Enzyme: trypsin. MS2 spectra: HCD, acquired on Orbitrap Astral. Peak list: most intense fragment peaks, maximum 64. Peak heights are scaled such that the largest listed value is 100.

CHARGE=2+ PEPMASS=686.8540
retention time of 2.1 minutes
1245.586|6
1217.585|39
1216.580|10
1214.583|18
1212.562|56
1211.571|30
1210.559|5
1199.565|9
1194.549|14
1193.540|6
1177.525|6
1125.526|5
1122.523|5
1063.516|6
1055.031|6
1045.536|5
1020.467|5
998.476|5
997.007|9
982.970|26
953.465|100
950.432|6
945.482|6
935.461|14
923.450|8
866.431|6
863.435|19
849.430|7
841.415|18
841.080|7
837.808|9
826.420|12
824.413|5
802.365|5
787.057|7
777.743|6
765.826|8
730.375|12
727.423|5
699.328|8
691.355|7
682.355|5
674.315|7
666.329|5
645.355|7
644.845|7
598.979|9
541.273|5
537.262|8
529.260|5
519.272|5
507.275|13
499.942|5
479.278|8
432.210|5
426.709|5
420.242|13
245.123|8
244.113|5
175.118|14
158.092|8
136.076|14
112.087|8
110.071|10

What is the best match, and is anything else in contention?
1. (tmtpro)-DSPSYGSLSR (almost certain)

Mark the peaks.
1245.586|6 [unknown]
1217.585|39 [unknown]
1216.580|10 [unknown]
1214.583|18 [unknown]
1212.562|56 [unknown]
1211.571|30 [unknown]
1210.559|5 [unknown]
1199.565|9 [unknown]
1194.549|14 [unknown]
1193.540|6 [unknown]
1177.525|6 [unknown]
1125.526|5 [unknown]
1122.523|5 [unknown]
1063.516|6 [unknown]
1055.031|6 [unknown]
1045.536|5 [unknown]
1020.467|5 [unknown]
998.476|5 [b7+]
997.007|9 [unknown]
982.970|26 [unknown]
953.465|100 [y9+]
950.432|6 [unknown]
945.482|6 [unknown]
935.461|14 [y9-H2O+]
923.450|8 [unknown]
866.431|6 [y8+]
863.435|19 [unknown]
849.430|7 [unknown]
841.415|18 [unknown]
841.080|7 [unknown]
837.808|9 [unknown]
826.420|12 [unknown]
824.413|5 [unknown]
802.365|5 [unknown]
787.057|7 [unknown]
777.743|6 [unknown]
765.826|8 [unknown]
730.375|12 [unknown]
727.423|5 [unknown]
699.328|8 [unknown]
691.355|7 [b4+]
682.355|5 [y6+]
674.315|7 [unknown]
666.329|5 [unknown]
645.355|7 [unknown]
644.845|7 [unknown]
598.979|9 [unknown]
541.273|5 [unknown]
537.262|8 [unknown]
529.260|5 [unknown]
519.272|5 [unknown]
507.275|13 [b2+]
499.942|5 [unknown]
479.278|8 [a2+]
432.210|5 [unknown]
426.709|5 [unknown]
420.242|13 [b1+]
245.123|8 [y2-NH3+]
244.113|5 [unknown]
175.118|14 [y1+]
158.092|8 [y1-NH3+]
136.076|14 [immonium Y]
112.087|8 [immonium R-NH3]
110.071|10 [unknown]

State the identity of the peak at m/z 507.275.
m/z 507.275 is due to b2+, that is, the first 2 residues (DS), charge 1+.